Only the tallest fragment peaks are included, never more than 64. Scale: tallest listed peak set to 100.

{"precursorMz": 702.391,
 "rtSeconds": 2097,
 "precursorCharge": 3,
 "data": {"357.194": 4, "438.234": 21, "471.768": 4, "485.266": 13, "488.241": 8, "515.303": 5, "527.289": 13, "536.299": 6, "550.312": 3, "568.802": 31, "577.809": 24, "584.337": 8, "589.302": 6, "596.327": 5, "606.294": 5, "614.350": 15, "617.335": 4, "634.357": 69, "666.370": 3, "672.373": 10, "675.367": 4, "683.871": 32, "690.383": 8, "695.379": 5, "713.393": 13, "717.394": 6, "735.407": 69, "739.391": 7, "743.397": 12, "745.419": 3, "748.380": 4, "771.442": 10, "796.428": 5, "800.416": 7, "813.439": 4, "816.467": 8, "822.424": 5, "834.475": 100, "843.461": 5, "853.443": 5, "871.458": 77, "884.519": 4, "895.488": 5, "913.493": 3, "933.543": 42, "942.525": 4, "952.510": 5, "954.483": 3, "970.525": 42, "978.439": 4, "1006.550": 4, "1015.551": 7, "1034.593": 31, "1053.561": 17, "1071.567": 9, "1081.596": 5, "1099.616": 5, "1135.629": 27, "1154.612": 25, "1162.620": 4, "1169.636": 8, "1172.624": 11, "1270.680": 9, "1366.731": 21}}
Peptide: SAVEKVEGAVTTVVTPVYQK
How sure: high, 99%
Chemical formula: C94H157N23O31 | Monoisotopic mass: 2104.1416 Da | Explained intensity: 69% | Backbone bonds with an ion: 11 of 19 | Observed mass: 2104.151 Da | Residues the ladder does not order: S1-V6, P16-V17, Y18-K20
Interpreted peaks: 438.234 y3, 527.289 b11-H2O^2, 577.809 b12-H2O^2, 614.350 b6, 617.335 y5-NH3, 634.357 y5, 717.394 y6-H2O, 735.407 y6, 743.397 b7, 800.416 b8, 816.467 y7-H2O, 834.475 y7, 843.461 a9, 853.443 b9-H2O, 871.458 b9, 933.543 y8, 942.525 a10, 952.510 b10-H2O, 970.525 b10, 1034.593 y9, 1053.561 b11-H2O, 1071.567 b11, 1135.629 y10, 1154.612 b12-H2O, 1172.624 b12

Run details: The sample comes from Arabidopsis thaliana. Sample details: strain: Col-0; time: 2.5 weeks growth; medium: soil, 16 hour photoperiod. Proteins were cut into peptides with trypsin. Spectra were acquired on Q Exactive.